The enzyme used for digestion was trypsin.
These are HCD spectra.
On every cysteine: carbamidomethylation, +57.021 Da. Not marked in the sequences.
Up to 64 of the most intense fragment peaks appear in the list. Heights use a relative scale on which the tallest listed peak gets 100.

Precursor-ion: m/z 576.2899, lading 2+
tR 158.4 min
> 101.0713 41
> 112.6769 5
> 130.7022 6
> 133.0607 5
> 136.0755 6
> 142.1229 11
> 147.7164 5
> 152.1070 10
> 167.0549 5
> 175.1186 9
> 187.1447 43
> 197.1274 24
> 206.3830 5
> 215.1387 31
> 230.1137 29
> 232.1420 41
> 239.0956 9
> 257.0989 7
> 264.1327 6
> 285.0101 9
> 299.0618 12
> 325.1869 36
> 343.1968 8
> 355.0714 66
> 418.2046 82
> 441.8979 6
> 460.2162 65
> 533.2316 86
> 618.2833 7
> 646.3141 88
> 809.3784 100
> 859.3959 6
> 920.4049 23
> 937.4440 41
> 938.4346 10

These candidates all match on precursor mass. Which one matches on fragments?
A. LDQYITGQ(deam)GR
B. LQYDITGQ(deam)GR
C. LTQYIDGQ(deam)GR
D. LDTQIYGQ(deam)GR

LTQYIDGQ(deam)GR, choice C. Ion matches (b and y): 3 for A, 3 for B, 9 for C and 3 for D.

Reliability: near certain
Assignments:
y1+	175.12
y2+	232.14
y4+	418.20
y5+	533.23
y6+	646.31
y7+	809.38
y8+	937.44
b2+	215.14
b3+	343.20
y8-NH3+	920.40
y8-H2O++	460.22
b2-H2O+	197.13
b3-H2O+	325.19
a2+	187.14
internal TQ	230.11
imm(Q)	101.07
imm(Y)	136.08